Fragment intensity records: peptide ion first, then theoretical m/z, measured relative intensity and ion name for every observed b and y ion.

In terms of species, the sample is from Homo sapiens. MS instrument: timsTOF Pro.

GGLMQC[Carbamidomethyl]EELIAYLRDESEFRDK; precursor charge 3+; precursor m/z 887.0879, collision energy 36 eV
359.1747 14 b4
487.2333 83 b5
565.3093 28 y4
647.2640 67 b6
729.3546 88 y11++
764.8732 100 y12++
776.3066 43 b7
821.4152 61 y13++
875.4186 13 b15++
910.4265 36 y7
1006.9998 43 y16++
1087.0151 72 y17++
1151.0444 33 y18++
1202.5544 13 b11
1216.5647 13 y19++
1257.0754 28 b21++

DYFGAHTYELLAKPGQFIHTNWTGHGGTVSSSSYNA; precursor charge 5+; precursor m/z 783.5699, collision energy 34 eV
279.0975 86 b2
367.1612 45 y3
426.1660 42 b3
478.2009 49 b8++
541.2253 52 y5
599.2642 74 b10++
612.2680 29 y13++
628.2573 65 y6
655.8062 78 b11++
691.2834 43 b6
691.3248 93 b12++
755.3723 23 b13++
792.3311 36 b7
803.8986 69 b14++
832.4094 100 b15++
1084.4370 10 b9
1095.0443 52 b19++
1154.5225 12 y22++
1197.5211 12 b10
1202.5897 43 b21++
1310.6052 21 b11
1374.6639 60 b24++
1381.6423 23 b12
1509.7373 26 b13

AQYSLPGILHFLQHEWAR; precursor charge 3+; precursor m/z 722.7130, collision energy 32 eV
200.1030 60 b2
363.1663 35 b3
561.2780 37 y4
563.2824 26 b5
612.3071 54 y9++
660.3351 36 b6
668.8491 46 y10++
698.3369 44 y5
753.9019 52 y12++
802.4282 76 y13++
803.4305 44 b14++
830.4407 23 b8
858.9703 20 y14++
902.4863 53 y15++
939.4796 35 y7
984.0179 100 y16++
1223.6068 42 y9
1336.6909 8 y10
1468.7947 48 b13
1605.8536 19 b14

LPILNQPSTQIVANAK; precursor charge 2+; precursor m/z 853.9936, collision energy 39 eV
324.2282 98 b3
332.1928 100 y3
403.2299 34 y4
437.3122 35 b4
502.2984 61 y5
551.3552 70 b5
615.3824 54 y6
679.4138 66 b6
743.4410 33 y7
776.4665 28 b7
964.5462 17 b9
1028.5735 81 y10
1092.6047 20 b10
1156.6321 51 y11
1205.6888 16 b11
1270.6750 20 y12
1304.7573 16 b12
1375.7944 29 b13
1383.7590 7 y13
1489.8373 9 b14
1496.8431 50 y14

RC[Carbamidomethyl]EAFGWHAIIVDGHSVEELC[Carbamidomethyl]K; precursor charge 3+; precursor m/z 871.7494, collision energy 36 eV
420.2275 60 y3
517.2188 50 b4
522.7271 100 b8++
558.2456 62 b9++
778.3774 44 b13++
806.8881 58 b14++
875.4175 27 b15++
1154.0524 12 b20++
1173.5205 83 y10
1272.5889 11 y11
1498.7570 12 y13

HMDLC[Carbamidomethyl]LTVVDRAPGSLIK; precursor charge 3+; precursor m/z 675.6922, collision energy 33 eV
269.1067 64 b2
421.2664 28 y8++
497.2177 28 b4
614.3872 37 y6
670.8261 20 b11++
764.9294 81 y14++
770.3324 12 b6
826.8978 38 b15++
841.5254 45 y8
871.3801 88 b7
878.9849 69 y16++
883.4398 55 b16++
944.5052 100 y17++
1055.6207 26 y10
1069.5168 10 b9
1154.6892 36 y11
1528.8516 21 y14

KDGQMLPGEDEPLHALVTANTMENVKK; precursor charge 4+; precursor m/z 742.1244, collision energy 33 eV
482.2500 65 y8++
560.2497 100 b5
617.3617 75 y5
673.3338 38 b6
748.4022 69 y6
849.4499 67 y7
883.4851 78 y16++
1098.5519 84 y20++
1109.5441 49 b21++
1135.5776 44 y10
1147.0782 42 y21++

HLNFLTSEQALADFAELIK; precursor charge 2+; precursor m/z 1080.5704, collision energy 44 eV
625.3456 63 b5
726.3933 76 b6
835.4560 82 y7
1019.5771 80 y9
1070.5265 100 b9
1090.6143 20 y10
1254.6477 37 b11

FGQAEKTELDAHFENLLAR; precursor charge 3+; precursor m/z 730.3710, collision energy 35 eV
333.1557 7 b3
404.1928 28 b4
500.2722 27 y8++
533.2354 7 b5
535.7907 100 y9++
586.3671 55 y5
661.3304 28 b6
664.3175 36 b12++
714.3675 38 y12++
715.4097 17 y6
764.8914 53 y13++
828.9388 44 y14++
859.3945 39 b15++
862.4781 45 y7
893.4601 24 y15++
928.9787 8 y16++
1004.5048 57 b9
1021.5187 28 y18++
1119.5317 20 b10
1190.5688 7 b11
1298.6852 7 y11

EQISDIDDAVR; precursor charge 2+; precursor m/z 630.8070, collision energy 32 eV
258.1085 100 b2
345.2245 23 y3
460.2514 54 y4
573.2515 12 b5
575.2784 59 y5
688.3624 88 y6
803.3893 88 y7
890.4214 89 y8
1003.5055 67 y9